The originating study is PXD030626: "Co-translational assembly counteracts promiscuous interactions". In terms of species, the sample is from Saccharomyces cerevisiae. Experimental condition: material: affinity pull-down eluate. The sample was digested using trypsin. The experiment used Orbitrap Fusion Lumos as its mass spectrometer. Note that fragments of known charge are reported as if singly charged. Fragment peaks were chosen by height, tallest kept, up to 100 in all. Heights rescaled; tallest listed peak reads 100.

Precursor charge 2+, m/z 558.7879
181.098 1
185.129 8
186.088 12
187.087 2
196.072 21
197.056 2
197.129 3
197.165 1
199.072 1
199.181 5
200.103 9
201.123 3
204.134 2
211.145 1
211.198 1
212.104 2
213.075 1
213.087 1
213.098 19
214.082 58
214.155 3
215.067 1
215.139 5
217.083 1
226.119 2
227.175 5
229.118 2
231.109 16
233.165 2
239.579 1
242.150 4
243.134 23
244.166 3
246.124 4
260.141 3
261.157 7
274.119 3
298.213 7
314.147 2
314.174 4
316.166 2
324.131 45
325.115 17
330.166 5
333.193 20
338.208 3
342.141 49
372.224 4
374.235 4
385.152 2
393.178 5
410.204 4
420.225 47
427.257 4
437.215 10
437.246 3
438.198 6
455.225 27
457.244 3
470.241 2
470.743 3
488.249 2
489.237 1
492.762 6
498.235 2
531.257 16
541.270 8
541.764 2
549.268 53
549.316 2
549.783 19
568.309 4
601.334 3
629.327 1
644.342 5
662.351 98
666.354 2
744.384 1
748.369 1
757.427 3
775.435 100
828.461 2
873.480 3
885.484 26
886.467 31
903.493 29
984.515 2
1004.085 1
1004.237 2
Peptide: (+27.99)-NAQLLESWK (0.60)
Marked peaks: 333.193 y2; 420.225 y3; 549.268 y4; 662.351 y5; 775.435 y6; 903.493 y7; 214.082 b2; 342.141 b3; 455.225 b4; 568.309 b5; 316.166 y2-17; 531.257 y4-18; 644.342 y5-18; 757.427 y6-18; 885.484 y7-18; 886.467 y7-17; 196.072 b2-18; 197.056 b2-17; 324.131 b3-18; 325.115 b3-17; 437.215 b4-18; 438.198 b4-17; 186.088 a2; 314.147 a3; 549.783 parent-18^2+; 199.072 ES-18 internal; 199.181 LL-28 internal; 200.103 AQ internal; 214.155 QL-28 internal; 215.139 LE-28 internal; 217.083 ES internal; 227.175 LL internal; 242.150 QL internal; 243.134 LE internal; 246.124 SW-28 internal; 274.119 SW internal; 330.166 LES internal